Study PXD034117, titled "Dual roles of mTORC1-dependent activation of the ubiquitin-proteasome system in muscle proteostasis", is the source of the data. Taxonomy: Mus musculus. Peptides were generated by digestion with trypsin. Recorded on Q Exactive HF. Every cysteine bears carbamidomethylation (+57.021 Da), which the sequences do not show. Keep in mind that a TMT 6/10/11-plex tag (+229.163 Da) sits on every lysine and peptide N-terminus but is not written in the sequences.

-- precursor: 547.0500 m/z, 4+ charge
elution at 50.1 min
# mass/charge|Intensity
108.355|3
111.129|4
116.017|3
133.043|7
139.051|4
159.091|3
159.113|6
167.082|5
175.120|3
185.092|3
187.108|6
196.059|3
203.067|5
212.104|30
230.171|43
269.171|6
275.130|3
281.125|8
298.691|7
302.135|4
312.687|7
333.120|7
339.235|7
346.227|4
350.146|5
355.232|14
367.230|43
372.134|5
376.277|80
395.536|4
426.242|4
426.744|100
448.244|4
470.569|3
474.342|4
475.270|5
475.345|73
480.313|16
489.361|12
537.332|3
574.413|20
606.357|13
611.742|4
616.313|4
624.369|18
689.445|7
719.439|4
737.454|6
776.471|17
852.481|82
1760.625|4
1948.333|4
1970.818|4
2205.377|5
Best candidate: HIGSIDPNCSVSDVVK (99%)
Chemical formula: C88[13C]8H159N23[15N]2O30S | Theoretical neutral mass: 2184.1614 Da | Precursor mass error: +4.3 ppm | Intensity explained: 82% | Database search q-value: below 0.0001 | Protein: [Pyruvate dehydrogenase (acetyl-transferring)] kinase isozyme 2, mitochondrial (Pdk2, Q9JK42)
Assignments: immonium C(cam) 133.043, int. SV-28 159.113, int. SV 187.108, int. SD 203.067, int. PN 212.104, cleaved tag 230.171, b3^2 269.171, int. VSD 302.135, b4^2 312.687, a1 339.235, b1 367.230, int. PNC 372.134, y1 376.277, b6^2 426.744, b7^2 475.270, y2 475.345, b2 480.313, b3 537.332, y3 574.413, b4-18 606.357, b4 624.369, y4 689.445, b5-18 719.439, b5 737.454, y5 776.471, b6 852.481